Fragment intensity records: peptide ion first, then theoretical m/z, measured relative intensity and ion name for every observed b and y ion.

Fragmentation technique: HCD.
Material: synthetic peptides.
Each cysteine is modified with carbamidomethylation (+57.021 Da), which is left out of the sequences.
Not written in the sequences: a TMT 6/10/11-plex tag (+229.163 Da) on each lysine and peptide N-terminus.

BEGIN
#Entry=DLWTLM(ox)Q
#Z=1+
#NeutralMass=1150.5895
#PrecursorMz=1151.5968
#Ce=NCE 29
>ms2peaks
* 147.076:10 "y1"
* 294.112:100 "y2"
* 345.197:360 "b1"
* 407.196:40 "y3"
* 458.281:550 "b2"
* 508.244:40 "y4"
* 644.361:810 "b3"
* 694.323:50 "y5"
* 745.408:890 "b4"
* 807.407:20 "y6"
* 858.492:1000 "b5"
* 1005.528:360 "b6"
END

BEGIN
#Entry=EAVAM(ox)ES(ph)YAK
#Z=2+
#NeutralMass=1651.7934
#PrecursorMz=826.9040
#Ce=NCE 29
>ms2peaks
* 359.213:720 "b1"
* 376.276:630 "y1"
* 430.250:690 "b2"
* 447.313:340 "y2"
* 529.318:1000 "b3"
* 600.355:500 "b4"
* 610.376:520 "y3"
* 747.391:160 "b5"
* 876.433:190 "b6"
* 1124.490:60 "y7"
END

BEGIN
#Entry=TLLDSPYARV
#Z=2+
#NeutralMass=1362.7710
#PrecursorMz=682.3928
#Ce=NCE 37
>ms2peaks
* 274.187:40 "y2"
* 331.218:330 "b1"
* 345.224:40 "y3"
* 444.302:260 "b2"
* 508.288:10 "y4"
* 557.386:150 "b3"
* 605.341:100 "y5"
* 623.853:160 "b9++"
* 672.413:920 "b4"
* 692.373:1000 "y6"
* 759.445:340 "b5"
* 807.400:70 "y7"
* 856.498:20 "b6"
* 920.484:70 "y8"
* 1019.561:70 "b7"
* 1033.568:90 "y9"
* 1090.598:40 "b8"
END

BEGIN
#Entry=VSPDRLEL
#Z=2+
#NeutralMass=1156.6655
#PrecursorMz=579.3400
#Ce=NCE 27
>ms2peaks
* 132.102:50 "y1"
* 261.145:50 "y2"
* 329.239:190 "b1"
* 374.229:40 "y3"
* 392.729:500 "b5++"
* 416.271:390 "b2"
* 449.271:100 "b6++"
* 513.793:1000 "b7++"
* 530.330:690 "y4"
* 628.350:690 "b4"
* 645.357:40 "y5"
* 742.409:230 "y6"
* 829.441:150 "y7"
END

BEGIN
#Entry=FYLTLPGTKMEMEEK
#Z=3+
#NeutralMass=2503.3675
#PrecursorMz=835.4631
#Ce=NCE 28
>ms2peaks
* 376.276:290 "y1"
* 377.239:320 "b1"
* 505.318:130 "y2"
* 540.302:260 "b2"
* 634.361:70 "y3"
* 653.386:230 "b3"
* 691.875:80 "y7++"
* 740.452:130 "b9++"
* 742.399:50 "y8++"
* 754.434:350 "b4"
* 765.401:160 "y4"
* 770.909:40 "y9++"
* 805.973:60 "b10++"
* 819.436:1000 "y10++"
* 867.518:350 "b5"
* 870.494:140 "b11++"
* 875.978:180 "y11++"
* 894.444:110 "y5"
* 926.502:250 "y12++"
* 936.014:40 "b12++"
* 983.044:190 "y13++"
* 1000.536:70 "b13++"
* 1021.592:20 "b7"
* 1025.484:110 "y6"
* 1064.575:260 "y14++"
* 1065.057:300 "b14++"
* 1540.812:20 "y9"
* 1637.864:170 "y10"
* 1750.948:20 "y11"
END

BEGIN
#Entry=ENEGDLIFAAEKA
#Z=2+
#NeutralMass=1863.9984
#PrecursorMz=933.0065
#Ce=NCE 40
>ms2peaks
* 359.213:550 "b1"
* 447.313:490 "y2"
* 473.256:280 "b2"
* 576.355:180 "y3"
* 602.298:210 "b3"
* 647.393:270 "y4"
* 659.320:90 "b4"
* 718.430:200 "y5"
* 774.347:1000 "b5"
* 865.498:190 "y6"
* 887.431:440 "b6"
* 1000.515:210 "b7"
END

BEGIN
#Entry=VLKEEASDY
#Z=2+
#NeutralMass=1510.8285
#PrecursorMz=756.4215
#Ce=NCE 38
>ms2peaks
* 182.081:40 "y1"
* 297.108:30 "y2"
* 329.239:310 "b1"
* 442.323:150 "b2"
* 464.815:200 "b4++"
* 529.337:550 "b5++"
* 564.855:290 "b6++"
* 608.371:170 "b7++"
* 665.885:1000 "b8++"
* 799.581:10 "b3"
* 928.623:20 "b4"
* 1057.666:30 "b5"
* 1070.520:70 "y7"
* 1128.703:10 "b6"
* 1183.604:110 "y8"
END

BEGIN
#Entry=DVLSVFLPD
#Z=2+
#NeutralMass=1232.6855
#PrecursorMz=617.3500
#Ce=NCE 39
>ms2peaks
* 231.098:1000 "y2"
* 344.182:40 "y3"
* 345.197:90 "b1"
* 444.266:110 "b2"
* 557.350:160 "b3"
* 644.382:360 "b4"
* 743.450:480 "b5"
* 889.503:20 "y8"
* 890.518:410 "b6"
* 1003.603:30 "b7"
END

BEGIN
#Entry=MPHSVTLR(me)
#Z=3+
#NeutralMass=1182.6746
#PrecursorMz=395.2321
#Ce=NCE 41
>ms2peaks
* 189.135:350 "y1"
* 298.165:80 "b3++"
* 302.219:50 "y2"
* 341.681:50 "b4++"
* 361.211:1000 "b1"
* 363.716:10 "y6++"
* 403.266:140 "y3"
* 458.263:170 "b2"
* 502.335:80 "y4"
* 589.367:170 "y5"
* 595.322:20 "b3"
* 726.426:10 "y6"
END

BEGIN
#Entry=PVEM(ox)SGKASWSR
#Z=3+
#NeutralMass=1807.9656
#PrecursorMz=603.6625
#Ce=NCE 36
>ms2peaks
* 175.119:1000 "y1"
* 262.151:107 "y2"
* 426.291:447 "b2"
* 448.230:161 "y3"
* 482.282:71 "y6++"
* 510.793:768 "y7++"
* 535.262:143 "y4"
* 554.309:696 "y8++"
* 555.334:679 "b3"
* 602.344:179 "b7++"
* 606.299:125 "y5"
* 627.827:161 "y9++"
* 637.863:196 "b8++"
* 681.379:339 "b9++"
* 692.348:107 "y10++"
* 702.369:54 "b4"
* 741.882:89 "y11++"
* 774.418:179 "b10++"
* 817.934:286 "b11++"
* 1020.579:54 "y7"
* 1107.611:107 "y8"
END

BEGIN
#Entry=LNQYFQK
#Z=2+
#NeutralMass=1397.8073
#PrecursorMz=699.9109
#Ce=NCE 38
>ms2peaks
* 343.254:930 "b1"
* 376.276:990 "y1"
* 457.297:740 "b2"
* 504.334:760 "y2"
* 585.356:1000 "b3"
* 651.403:930 "y3"
* 748.419:710 "b4"
* 814.466:620 "y4"
* 895.488:380 "b5"
* 942.525:190 "y5"
* 1023.546:300 "b6"
* 1056.568:540 "y6"
END

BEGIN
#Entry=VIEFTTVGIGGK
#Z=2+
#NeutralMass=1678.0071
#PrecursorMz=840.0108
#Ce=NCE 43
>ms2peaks
* 329.239:1000 "b1"
* 376.276:140 "y1"
* 433.297:130 "y2"
* 442.323:310 "b2"
* 490.319:320 "y3"
* 571.365:380 "b3"
* 603.403:70 "y4"
* 660.424:230 "y5"
* 718.434:120 "b4"
* 759.493:70 "y6"
* 819.481:90 "b5"
* 860.540:60 "y7"
* 920.529:70 "b6"
* 961.588:40 "y8"
* 1019.597:20 "b7"
* 1076.619:60 "b8"
* 1108.656:30 "y9"
* 1237.699:20 "y10"
* 1350.783:10 "y11"
END